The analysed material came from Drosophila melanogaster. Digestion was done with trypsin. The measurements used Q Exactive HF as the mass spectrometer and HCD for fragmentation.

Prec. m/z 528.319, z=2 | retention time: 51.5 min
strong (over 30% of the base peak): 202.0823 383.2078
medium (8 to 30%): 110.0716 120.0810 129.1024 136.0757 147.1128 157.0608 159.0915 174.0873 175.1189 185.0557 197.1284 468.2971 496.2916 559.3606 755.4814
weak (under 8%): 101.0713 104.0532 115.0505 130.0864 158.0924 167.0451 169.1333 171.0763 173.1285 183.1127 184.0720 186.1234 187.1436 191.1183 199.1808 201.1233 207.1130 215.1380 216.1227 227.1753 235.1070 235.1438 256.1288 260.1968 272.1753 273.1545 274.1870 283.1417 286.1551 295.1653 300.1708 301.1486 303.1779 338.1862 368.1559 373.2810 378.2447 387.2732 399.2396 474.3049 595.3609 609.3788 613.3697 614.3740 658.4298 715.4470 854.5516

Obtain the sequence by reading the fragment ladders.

The precursor at m/z 528.319 with charge 2+ has a neutral mass of 1054.623 Da.

We read the y series from the C-terminus, starting from water plus a proton (19.018):
y1 147.1128: +128.0950 = K
y2 260.1968: +113.0840 = L/I
y3 373.2810: +113.0842 = L/I
y4 559.3606: +186.0796 = W
y5 658.4298: +99.0692 = V
y6 755.4814: +97.0516 = P
y7 854.5516: +99.0702 = V
Going from the last y ion to the whole peptide (MH+): 201.08 = a gap (could be N + S, in either order)

Reading the b ions from the N-terminus, with a proton (1.007) as the start:
b2 202.0823: +201.0750 = a gap (could be N + S, in either order)
b3 301.1486: +99.0663 = V

Result: [gap 201.0750]VPVWLLK, incomplete where a mass is shown. L is written for L/I.

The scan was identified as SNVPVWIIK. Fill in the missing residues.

SN accounts for the 201.0750 gap (calc. 201.075).
Peptide mass: 1054.618 Da (calculated).

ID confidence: 99%
Fragment ions: 129.1024 is y1-H2O; 130.0864 is y1-NH3; 147.1128 is y1; 159.0915 is imm. W; 169.1333 is VP-CO internal; 174.0873 is a2; 184.0720 is b2-H2O; 185.0557 is b2-NH3; 197.1284 is VP internal; 199.1808 is II-CO internal; 202.0823 is b2; 227.1753 is II internal; 260.1968 is y2; 272.1753 is WI-CO internal; 273.1545 is a3; 283.1417 is b3-H2O; 286.1551 is VW internal; 300.1708 is WI internal; 301.1486 is b3; 373.2810 is y3; 378.2447 is y6²⁺; 383.2078 is PVW internal; 399.2396 is VWI internal; 496.2916 is PVWI internal; 559.3606 is y4; 609.3788 is PVWII internal; 658.4298 is y5; 755.4814 is y6; 854.5516 is y7